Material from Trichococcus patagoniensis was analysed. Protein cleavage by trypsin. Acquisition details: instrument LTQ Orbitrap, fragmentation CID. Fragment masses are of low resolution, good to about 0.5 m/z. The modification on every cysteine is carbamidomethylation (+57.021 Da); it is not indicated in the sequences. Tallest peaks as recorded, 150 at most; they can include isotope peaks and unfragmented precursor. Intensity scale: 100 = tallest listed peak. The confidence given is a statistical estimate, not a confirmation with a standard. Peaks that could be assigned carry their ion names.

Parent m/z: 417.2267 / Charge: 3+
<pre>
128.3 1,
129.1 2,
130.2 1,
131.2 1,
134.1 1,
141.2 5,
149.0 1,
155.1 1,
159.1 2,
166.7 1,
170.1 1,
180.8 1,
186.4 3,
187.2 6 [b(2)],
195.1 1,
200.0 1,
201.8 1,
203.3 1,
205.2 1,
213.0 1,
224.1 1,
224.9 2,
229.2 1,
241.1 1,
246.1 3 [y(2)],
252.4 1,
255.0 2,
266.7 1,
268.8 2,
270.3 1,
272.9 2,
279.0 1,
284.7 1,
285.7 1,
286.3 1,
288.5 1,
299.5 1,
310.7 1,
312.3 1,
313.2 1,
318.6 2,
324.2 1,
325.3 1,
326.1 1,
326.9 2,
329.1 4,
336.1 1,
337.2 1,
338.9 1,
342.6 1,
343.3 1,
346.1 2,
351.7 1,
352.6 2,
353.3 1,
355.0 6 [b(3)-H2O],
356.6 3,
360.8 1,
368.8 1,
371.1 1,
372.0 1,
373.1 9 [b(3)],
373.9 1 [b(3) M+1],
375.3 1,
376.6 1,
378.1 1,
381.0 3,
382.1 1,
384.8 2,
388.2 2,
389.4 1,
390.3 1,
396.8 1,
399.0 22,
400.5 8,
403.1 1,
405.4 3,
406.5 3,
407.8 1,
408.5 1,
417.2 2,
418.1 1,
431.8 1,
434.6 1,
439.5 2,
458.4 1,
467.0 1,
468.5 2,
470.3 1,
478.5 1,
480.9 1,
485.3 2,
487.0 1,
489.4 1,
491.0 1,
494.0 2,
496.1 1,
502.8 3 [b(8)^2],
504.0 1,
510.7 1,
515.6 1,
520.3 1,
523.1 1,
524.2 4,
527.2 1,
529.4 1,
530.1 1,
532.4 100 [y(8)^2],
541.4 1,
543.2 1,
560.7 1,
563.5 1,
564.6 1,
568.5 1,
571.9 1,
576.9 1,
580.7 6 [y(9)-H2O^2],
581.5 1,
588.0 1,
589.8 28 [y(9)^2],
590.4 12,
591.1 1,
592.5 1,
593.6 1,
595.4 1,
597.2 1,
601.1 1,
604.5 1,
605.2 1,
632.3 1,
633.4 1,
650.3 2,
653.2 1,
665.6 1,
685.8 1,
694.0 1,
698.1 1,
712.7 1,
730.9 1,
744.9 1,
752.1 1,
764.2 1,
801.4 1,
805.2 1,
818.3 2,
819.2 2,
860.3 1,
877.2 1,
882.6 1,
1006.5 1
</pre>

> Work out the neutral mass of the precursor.
That works out to 1248.658 Da: (m/z − 1.00728) × 3.

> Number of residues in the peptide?
The peptide has 10 residues.

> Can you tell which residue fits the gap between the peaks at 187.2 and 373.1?
gap=185.9; residue=tryptophan (W); residue mass=186.1

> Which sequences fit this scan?
ADWNIFKEVK
Certainty: 99%
Not ruled out: nothing close

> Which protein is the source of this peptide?
tRNA-dihydrouridine synthase (C8U37_10335, A0A2T5IPA2), residues 183 to 192.